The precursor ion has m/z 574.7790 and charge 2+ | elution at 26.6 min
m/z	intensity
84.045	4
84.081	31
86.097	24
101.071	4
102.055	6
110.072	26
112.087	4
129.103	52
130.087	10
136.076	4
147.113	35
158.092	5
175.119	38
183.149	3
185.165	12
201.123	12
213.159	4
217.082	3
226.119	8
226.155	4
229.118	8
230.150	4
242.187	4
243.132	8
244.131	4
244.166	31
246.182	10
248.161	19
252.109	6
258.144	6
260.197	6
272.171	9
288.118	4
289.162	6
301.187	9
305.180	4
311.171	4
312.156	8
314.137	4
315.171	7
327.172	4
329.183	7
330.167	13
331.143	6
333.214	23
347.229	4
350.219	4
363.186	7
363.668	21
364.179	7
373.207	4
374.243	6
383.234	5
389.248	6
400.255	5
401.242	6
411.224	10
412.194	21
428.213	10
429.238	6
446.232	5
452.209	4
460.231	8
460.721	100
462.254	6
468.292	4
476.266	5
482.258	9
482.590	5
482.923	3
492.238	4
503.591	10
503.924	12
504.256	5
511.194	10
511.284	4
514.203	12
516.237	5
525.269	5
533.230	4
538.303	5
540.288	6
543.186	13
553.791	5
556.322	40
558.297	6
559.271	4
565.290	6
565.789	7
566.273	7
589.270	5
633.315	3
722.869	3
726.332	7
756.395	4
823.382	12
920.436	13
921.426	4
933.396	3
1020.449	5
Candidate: VEPPHENGNR, confident, 99%
PTMs: none
Elemental formula: C47H73N17O17
Matched intensity: 30%
Bond coverage: 7 of 9
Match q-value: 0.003
Organism: Homo sapiens
Neutral mass: 1147.543 Da
Stretches of unproven order: V1-E2, N7-G8
Ion assignments: imm E-H2O (84.05), imm E (102.06), imm H (110.07), imm R-NH3 (112.09), y1-NH3 (158.09), y1 (175.12), a2 (201.12), b2 (229.12), y2 (289.16), y6 2+ (363.67), y7 2+ (412.19), y8-NH3 2+ (452.21), y4 (460.23), y8 2+ (460.72), y9-H2O 2+ (516.24), y5 (589.27), y6 (726.33), y7 (823.38), y8 (920.44)

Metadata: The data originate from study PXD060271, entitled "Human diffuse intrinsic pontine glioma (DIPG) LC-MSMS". This one is from Homo sapiens. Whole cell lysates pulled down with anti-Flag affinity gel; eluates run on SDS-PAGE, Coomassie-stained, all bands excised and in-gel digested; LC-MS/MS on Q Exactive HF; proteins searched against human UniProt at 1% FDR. Digestion enzyme: trypsin. Spectra were acquired by HCD fragmentation; the instrument was Q Exactive HF.